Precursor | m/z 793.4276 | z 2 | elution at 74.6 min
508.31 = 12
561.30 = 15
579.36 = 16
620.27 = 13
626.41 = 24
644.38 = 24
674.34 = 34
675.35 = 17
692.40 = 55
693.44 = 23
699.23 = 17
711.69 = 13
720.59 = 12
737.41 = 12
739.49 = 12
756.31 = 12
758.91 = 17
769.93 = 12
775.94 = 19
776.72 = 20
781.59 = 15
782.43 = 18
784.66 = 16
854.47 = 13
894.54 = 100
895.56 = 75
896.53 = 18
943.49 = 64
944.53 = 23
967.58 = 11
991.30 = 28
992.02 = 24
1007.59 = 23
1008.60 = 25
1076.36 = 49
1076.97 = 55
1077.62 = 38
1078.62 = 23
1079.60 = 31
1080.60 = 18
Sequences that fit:
#1 TGDYAALPLLNFYK, about even
Annotated peaks: 508.31 b_5 | 561.30 b_6-H2O | 579.36 b_6 | 674.34 b_7-H2O | 675.35 b_7-H2O M+1 | 692.40 b_7 | 693.44 b_7 M+1 | 784.66 p-H2O++ | 894.54 y_7 | 1007.59 y_8

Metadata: Sample details: organism: Azotobacter chroococcum; strain: NCIMB 8003; material: cells. Protease for the digest: trypsin. Instrument: Orbitrap Fusion (fragmentation by CID). MS2 resolution: low (0.5 m/z tolerance).